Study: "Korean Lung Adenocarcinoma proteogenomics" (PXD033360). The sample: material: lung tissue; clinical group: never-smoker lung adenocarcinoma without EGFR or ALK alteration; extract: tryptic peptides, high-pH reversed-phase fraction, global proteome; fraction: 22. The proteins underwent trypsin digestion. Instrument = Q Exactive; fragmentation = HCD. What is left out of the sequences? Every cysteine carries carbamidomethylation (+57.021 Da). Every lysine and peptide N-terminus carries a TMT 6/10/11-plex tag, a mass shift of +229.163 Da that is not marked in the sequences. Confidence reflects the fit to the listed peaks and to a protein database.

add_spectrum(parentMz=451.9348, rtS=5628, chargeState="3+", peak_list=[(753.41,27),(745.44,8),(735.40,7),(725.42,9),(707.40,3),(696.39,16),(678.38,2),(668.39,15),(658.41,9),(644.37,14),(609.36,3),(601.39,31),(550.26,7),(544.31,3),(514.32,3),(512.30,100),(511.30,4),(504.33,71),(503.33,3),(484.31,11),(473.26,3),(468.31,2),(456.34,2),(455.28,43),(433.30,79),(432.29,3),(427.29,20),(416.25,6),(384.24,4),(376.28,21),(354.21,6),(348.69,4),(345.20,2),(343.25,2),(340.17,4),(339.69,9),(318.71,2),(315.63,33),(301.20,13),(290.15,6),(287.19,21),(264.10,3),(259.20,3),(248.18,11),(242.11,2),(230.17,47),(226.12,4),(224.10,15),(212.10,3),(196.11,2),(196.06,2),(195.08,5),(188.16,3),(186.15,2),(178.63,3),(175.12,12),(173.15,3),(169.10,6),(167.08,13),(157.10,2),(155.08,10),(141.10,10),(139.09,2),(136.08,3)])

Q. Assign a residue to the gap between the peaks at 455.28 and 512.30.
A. The peaks are 57.02 apart, matching glycine (G) with residue mass 57.02.

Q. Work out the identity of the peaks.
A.
m/z 512.30: b4
m/z 433.30: y2
m/z 504.33: y3
m/z 230.17: whole tag
m/z 455.28: b3
m/z 601.39: y4
m/z 753.41: b7
m/z 376.28: y1
m/z 287.19: b1
m/z 427.29: a3
m/z 696.39: b6
m/z 668.39: a6
m/z 224.10: int GPS-18
m/z 301.20: y4^2+
m/z 484.31: a4
m/z 141.10: int PA-28
m/z 155.08: int GP
m/z 658.41: y5
m/z 725.42: a7
m/z 745.44: y6
m/z 735.40: b7-18
m/z 169.10: int PA
m/z 384.24: b2
m/z 226.12: int PAG
m/z 609.36: b5
m/z 259.20: a1
m/z 242.11: int GPS
m/z 678.38: b6-18

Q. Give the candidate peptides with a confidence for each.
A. GPAGPSGPAGK
Reliability: firm
Could also be: none in contention

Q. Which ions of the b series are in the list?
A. b1, b2, b3, b4, b5, b6 and b7.

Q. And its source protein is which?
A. Collagen alpha-2(I) chain (COL1A2, P08123), residues 1054 to 1064.

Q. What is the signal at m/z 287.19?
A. That's b1 at m/z 287.19, in other words the first residue (G), charge 1+.

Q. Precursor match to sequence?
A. theoretical_mz=451.9345; error=+0.6 ppm.